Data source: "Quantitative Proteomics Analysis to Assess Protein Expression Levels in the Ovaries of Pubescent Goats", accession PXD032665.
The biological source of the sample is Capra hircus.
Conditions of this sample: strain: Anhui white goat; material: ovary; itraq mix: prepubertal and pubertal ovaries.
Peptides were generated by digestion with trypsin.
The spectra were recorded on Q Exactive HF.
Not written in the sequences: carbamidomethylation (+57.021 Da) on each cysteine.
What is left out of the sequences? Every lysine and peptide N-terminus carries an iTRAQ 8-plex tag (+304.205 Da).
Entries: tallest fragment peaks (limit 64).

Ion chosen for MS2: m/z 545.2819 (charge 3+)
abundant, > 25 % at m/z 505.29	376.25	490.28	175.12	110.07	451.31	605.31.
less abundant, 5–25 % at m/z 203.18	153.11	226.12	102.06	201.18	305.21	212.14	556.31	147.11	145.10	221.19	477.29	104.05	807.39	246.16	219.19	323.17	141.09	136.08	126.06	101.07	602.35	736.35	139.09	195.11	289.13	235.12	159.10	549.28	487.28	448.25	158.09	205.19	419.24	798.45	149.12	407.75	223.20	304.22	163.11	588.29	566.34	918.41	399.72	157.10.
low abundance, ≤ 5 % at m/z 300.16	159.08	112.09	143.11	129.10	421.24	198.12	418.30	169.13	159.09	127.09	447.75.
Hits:
  AEPPQAMN(deam)ALMR (prob. 0.99)
Mods: deamidation on N8; Molecular formula: C62[13C]7H116N19[15N]O21S2; Calculated mass: 1632.8271 Da; Explained intensity: 52%; Bond coverage: 9 of 11; Neutral mass: 1632.824 Da; Residues whose order the peaks leave open: P4-Q5, L10-M11
Assigned peaks: 175.12 (y1) | 419.24 (y3) | 490.28 (y4) | 605.31 (y5) | 736.35 (y6) | 807.39 (y7) | 376.25 (b1) | 505.29 (b2) | 602.35 (b3) | 158.09 (y1-NH3) | 289.13 (y2-NH3) | 588.29 (y5-NH3) | 918.41 (y8-NH3) | 487.28 (b2-H2O) | 477.29 (a2) | 195.11 (int. PP) | 198.12 (int. PQ-CO) | 226.12 (int. PQ) | 300.16 (int. N(deam)AL) | 323.17 (int. PPQ) | 101.07 (Imm-Q) | 102.06 (Imm-E) | 104.05 (Imm-M) | 112.09 (Imm-R-NH3)